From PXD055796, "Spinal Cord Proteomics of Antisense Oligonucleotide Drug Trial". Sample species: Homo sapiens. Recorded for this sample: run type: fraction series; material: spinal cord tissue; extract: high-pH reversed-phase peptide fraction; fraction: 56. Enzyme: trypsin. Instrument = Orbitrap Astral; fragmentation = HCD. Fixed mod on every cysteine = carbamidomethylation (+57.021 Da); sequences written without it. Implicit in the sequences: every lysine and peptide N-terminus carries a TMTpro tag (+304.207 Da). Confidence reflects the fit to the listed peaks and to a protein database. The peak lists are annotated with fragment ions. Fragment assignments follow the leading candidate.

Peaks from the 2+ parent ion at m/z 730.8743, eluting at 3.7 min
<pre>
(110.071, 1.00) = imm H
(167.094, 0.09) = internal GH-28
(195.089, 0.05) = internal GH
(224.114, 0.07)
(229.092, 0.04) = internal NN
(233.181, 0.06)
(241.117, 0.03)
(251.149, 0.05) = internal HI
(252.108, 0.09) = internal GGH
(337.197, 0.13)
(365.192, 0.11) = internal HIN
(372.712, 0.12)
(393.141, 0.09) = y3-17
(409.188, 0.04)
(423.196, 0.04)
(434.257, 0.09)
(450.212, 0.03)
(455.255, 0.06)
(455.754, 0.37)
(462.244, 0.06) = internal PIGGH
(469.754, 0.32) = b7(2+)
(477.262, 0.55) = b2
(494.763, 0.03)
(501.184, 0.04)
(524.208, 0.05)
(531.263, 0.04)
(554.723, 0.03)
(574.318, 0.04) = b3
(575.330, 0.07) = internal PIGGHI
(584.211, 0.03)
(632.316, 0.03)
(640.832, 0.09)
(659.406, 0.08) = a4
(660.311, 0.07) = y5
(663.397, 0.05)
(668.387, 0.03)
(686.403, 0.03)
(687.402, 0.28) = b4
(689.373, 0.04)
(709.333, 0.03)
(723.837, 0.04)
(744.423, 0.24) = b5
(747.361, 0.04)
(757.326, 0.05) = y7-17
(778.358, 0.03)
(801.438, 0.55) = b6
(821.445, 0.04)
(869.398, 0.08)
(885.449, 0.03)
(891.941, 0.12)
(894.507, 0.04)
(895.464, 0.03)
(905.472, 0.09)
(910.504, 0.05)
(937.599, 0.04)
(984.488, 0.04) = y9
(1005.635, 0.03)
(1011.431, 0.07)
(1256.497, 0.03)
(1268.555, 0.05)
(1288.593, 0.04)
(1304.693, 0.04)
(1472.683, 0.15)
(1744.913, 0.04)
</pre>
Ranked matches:
  GDPIGGHINNY, probability 0.98
Chemical formula: C58[13C]7H98N16[15N]2O20 | Precursor mass error: -2.7 ppm | Explained intensity: 59% | Backbone bonds with an ion: 6 of 10 | From protein: Unconventional myosin-Id (MYO1D, O94832) | Location: 174-184 | Species: Homo sapiens | Precursor neutral mass: 1459.734 Da | Termini: one end was not made by the enzyme | Residues whose order the peaks leave open: G1-D2, I8-Y11